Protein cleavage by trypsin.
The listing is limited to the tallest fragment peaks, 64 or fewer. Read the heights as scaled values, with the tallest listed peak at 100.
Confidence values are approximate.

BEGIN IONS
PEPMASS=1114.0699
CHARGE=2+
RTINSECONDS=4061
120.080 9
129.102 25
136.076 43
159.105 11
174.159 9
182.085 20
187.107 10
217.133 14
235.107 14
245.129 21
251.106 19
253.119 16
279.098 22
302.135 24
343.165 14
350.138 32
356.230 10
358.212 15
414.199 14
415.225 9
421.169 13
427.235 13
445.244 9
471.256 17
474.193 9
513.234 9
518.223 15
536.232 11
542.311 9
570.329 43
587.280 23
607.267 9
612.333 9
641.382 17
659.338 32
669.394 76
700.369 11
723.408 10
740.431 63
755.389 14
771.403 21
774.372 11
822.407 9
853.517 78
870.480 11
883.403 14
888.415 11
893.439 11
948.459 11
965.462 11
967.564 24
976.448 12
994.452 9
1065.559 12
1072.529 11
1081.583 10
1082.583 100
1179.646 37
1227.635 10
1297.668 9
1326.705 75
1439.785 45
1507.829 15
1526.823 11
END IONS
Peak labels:
ion	m/z
y1 +Y	182.09
y2 +A	253.12
b3 +KNI	356.23
b4 +D	471.26
b5 +V	570.33
b6 +V	669.39
b7 +A	740.43
b8 +I	853.52
b9 +N	967.56
b10 +D	1082.58
b11 +P	1179.65
b12 +F	1326.71
b13 +I	1439.79
b14 +S	1526.82
y2-H2O	235.11
b7-NH3	723.41
b10-NH3	1065.56
internal-SV	187.11
internal-PF-CO	217.13
internal-PF	245.13
internal-DY	279.10
internal-SVD	302.14
internal-DYA	350.14
internal-PFI	358.21
internal-AIND	414.20
internal-PFIS	445.24
internal-PFISVD	659.34
imm F	120.08
imm Y	136.08
Likeliest peptide: KNIDVVAINDPFISVDYAAY
How sure: very strong
Close rivals: nothing close
Monoisotopic mass: 2226.1208 Da | Bonds covered: 14 of 19 | Order not shown by the fragments: K1-I3, V15-A18